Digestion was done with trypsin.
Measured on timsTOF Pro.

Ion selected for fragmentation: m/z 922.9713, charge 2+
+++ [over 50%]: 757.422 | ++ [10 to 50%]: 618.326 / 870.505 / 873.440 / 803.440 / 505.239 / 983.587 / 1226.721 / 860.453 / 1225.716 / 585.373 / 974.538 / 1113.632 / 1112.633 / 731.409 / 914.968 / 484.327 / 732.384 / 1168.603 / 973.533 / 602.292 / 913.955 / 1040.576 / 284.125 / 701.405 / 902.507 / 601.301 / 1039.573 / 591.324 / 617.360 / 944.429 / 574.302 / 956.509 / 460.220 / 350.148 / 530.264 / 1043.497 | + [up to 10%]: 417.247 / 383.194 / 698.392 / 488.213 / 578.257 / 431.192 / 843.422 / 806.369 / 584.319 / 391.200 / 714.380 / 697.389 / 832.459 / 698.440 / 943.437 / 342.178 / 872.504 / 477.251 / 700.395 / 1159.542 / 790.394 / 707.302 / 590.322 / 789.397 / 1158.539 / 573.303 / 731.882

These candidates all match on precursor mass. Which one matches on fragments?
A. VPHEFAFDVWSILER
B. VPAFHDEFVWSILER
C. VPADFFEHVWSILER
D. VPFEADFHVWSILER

Choice C, VPADFFEHVWSILER. Matched b and y ions stand at 7 for A, 7 for B, 13 for C and 8 for D.

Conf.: very high
Fragment matches: 417.247 -> y(3), 617.360 -> y(5), 803.440 -> y(6), 902.507 -> y(7), 1039.573 -> y(8), 1168.603 -> y(9), 731.882 -> y(11)²⁺, 789.397 -> y(12)²⁺, 873.440 -> y(14)²⁺, 383.194 -> b(4), 530.264 -> b(5), 806.369 -> b(7), 943.437 -> b(8), 913.955 -> precursor-H2O²⁺, 284.125 -> internal PAD, 431.192 -> internal PADF, 707.302 -> internal PADFFE, 1040.576 -> y(8) M+1